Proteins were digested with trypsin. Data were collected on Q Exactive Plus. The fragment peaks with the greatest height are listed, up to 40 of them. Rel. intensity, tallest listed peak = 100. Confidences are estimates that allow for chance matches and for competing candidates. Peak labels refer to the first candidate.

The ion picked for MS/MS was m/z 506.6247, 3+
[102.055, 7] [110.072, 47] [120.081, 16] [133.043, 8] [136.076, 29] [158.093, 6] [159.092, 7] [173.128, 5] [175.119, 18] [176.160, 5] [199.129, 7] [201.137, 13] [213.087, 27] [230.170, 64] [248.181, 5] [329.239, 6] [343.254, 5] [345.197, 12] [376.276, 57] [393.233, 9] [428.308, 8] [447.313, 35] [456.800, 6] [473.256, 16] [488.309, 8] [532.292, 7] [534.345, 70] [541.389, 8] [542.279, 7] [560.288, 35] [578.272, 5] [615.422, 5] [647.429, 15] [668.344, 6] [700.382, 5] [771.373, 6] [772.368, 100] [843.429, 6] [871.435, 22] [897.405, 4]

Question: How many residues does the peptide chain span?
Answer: Number of residues: 10.

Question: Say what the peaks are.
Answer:
ion	m/z
y1	376.276
y2	447.313
y3	534.345
y4	647.429
b1	345.197
b2	473.256
b3	560.288
b5	772.368
b6	871.435
b3-H2O	542.279
a3	532.292
int. PD	213.087
tag ion	230.170

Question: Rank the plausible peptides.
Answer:
1. (+229.16)-DQSPDVLSAK(+229.16) (99%)

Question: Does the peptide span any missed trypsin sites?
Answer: Zero missed sites.

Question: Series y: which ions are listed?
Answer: y1, y2, y3 and y4.